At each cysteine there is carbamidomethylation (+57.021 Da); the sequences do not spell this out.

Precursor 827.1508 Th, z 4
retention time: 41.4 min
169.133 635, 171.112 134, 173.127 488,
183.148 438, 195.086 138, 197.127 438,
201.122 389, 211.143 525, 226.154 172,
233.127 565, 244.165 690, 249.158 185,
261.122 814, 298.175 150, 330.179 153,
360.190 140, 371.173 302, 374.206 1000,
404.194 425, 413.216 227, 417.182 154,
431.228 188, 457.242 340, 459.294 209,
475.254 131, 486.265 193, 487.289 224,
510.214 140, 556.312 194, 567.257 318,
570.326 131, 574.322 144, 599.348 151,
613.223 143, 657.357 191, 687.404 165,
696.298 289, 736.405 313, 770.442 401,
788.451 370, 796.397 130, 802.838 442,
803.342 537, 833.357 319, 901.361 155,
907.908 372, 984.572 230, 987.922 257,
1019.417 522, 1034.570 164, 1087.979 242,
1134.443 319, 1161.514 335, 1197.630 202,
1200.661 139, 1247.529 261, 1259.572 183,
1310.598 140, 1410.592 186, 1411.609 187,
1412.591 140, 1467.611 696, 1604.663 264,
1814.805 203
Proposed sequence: LPYITVTPVFSICPIHGYLDGEHEYCPK (99%)
PTMs: only the fixed ones
Intensity explained: 82%
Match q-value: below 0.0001
Organism: Flavobacterium johnsoniae
Measured neutral mass: 3304.574 Da
Ions assigned: 374.206 b3, 261.122 internal PY, 1467.611 y12, 244.165 y2, 169.133 internal PV-CO, 233.127 internal PY-CO, 803.342 y13++ iso1, 211.143 b2, 1019.417 y8, 173.127 internal TV-CO, 802.838 y13++, 197.127 internal PV, 183.148 a2, 404.194 y3, 770.442 b7-H2O, 201.122 internal TV, 907.908 y15++, 788.451 b7, 1161.514 y19++, 833.357 y6, 1134.443 y9, 567.257 y4, 371.173 internal ICP, 696.298 y5, 1604.663 y13, 1247.529 y10, 987.922 y16++, 1087.979 y18++, 984.572 b9, 487.289 b4, 459.294 a4, 1814.805 y15, 431.228 internal PVFS, 1410.592 y11, 1259.572 y21++, 226.154 y2-H2O, 687.404 b6, 417.182 y6++, 298.175 internal VTP, 574.322 internal PYITV, 510.214 y8++, 1200.661 b11-H2O, 195.086 internal HG, 570.326 b5-H2O, 475.254 internal PYIT

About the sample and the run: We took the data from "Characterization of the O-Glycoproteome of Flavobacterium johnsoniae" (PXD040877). Derived from Flavobacterium johnsoniae UW101. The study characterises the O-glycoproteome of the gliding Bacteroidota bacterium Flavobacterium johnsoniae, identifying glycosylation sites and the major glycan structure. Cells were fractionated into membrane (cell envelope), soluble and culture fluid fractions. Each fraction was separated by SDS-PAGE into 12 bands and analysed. Cleavage enzyme: trypsin. MS instrument: Orbitrap Fusion Lumos.